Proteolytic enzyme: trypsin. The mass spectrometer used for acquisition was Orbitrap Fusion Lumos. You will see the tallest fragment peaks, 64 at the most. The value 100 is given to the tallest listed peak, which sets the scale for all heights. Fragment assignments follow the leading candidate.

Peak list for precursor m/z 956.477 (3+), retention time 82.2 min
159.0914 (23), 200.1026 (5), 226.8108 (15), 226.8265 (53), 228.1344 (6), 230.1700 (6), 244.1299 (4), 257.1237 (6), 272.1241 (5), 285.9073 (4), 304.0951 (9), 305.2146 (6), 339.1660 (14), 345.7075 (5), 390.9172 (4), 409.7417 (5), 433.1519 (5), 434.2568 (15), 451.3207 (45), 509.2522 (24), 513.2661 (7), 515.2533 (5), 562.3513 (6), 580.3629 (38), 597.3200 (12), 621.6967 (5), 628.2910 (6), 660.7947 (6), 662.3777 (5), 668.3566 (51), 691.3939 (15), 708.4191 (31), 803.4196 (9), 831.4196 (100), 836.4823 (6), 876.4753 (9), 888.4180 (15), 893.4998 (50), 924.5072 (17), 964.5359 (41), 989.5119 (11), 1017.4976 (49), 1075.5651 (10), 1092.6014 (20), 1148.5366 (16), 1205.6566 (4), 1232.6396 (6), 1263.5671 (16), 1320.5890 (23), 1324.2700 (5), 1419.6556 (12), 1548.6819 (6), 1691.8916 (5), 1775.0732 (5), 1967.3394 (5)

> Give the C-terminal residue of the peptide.
K, lysine.

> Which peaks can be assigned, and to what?
451.32,y1 +K(+304.21)
580.36,y2 +E
708.42,y3 +Q
836.48,y4 +Q
893.50,y5 +G
964.54,y6 +A
1092.60,y7 +Q
434.26,b1 +(+304.21)-E
597.32,b2 +Y
668.36,b3 +A
831.42,b4 +Y
1017.50,b5 +W
1148.54,b6 +M
1263.57,b7 +D
1320.59,b8 +G
1419.66,b9 +V
562.35,y2-H2O
691.39,y3-NH3
345.71,y3-H2O 2+
409.74,y4-H2O 2+
876.48,y5-NH3
1075.57,y7-NH3
803.42,a4
200.10,int. QA
228.13,int. NL
257.12,int. QQ
272.12,int. DGV
304.10,int. MDG
433.15,int. WMD
159.09,imm W
305.21,intact tag

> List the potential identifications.
1. (+304.21)-EYAYWMDGVENLQAGQQEK(+304.21) (very high)

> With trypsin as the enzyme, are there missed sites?
The peptide contains none.

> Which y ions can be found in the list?
y1, y2, y3, y4, y5, y6 and y7.